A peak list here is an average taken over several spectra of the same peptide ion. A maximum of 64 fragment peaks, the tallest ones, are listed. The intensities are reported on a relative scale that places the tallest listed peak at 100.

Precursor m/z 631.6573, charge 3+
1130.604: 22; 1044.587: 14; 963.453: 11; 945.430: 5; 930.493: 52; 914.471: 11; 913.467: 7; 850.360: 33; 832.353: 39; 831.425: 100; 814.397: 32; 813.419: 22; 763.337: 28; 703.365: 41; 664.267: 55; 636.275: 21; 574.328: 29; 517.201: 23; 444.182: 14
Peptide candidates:
- LC(cam)QDFVSLVQEWLQK (secure)
Theoretical neutral mass: 1891.9502 Da
Assigned peaks: 444.18 [int(QEW)], 517.20 [b4], 574.33 [y4], 636.28 [a5], 664.27 [b5], 703.37 [y5], 763.34 [b6], 813.42 [y6-H2O], 814.40 [y6-NH3], 831.43 [y6], 832.35 [b7-H2O], 850.36 [b7], 913.47 [y7-NH3], 930.49 [y7], 945.43 [b8-H2O], 963.45 [b8], 1130.60 [y9]

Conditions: Sample: Zea mays. These are CID spectra.